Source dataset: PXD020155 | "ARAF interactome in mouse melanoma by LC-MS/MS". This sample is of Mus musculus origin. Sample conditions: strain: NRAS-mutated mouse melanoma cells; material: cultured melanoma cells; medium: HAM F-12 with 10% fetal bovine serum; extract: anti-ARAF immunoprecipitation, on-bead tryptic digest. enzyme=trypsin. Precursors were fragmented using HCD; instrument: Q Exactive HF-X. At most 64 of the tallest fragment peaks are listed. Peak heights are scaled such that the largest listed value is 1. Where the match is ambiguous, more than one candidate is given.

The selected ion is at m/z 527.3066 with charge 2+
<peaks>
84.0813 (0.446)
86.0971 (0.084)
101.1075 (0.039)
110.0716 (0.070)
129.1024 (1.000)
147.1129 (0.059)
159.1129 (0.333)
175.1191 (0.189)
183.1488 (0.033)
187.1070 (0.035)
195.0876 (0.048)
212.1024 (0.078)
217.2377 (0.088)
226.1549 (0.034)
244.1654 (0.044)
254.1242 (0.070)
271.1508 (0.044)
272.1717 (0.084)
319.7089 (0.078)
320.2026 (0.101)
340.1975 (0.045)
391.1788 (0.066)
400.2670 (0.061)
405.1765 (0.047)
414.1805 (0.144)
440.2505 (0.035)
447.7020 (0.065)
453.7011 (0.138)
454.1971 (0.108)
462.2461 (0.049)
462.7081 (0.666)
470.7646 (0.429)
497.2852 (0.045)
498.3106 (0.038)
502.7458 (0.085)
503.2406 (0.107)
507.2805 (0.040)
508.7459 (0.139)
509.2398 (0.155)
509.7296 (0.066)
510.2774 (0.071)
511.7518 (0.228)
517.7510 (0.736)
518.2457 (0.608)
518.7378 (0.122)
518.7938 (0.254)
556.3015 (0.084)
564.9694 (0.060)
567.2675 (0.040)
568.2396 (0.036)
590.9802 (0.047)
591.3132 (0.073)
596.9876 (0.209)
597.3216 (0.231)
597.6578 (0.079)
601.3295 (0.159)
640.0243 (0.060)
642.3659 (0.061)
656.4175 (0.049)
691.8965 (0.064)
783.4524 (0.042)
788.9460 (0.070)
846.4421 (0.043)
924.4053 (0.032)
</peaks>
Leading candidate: NRVKPHFR
Confidence: leaning
Ion assignments: y1 (175.1191); y4 (556.3015); y6 (783.4524); b2 (271.1508); b4 (498.3106); b7 2+ (440.2505); b2-NH3 (254.1242); precursor-NH3 2+ (518.7938); imm. K-NH3 (84.0813); imm. K (101.1075); imm. H (110.0716)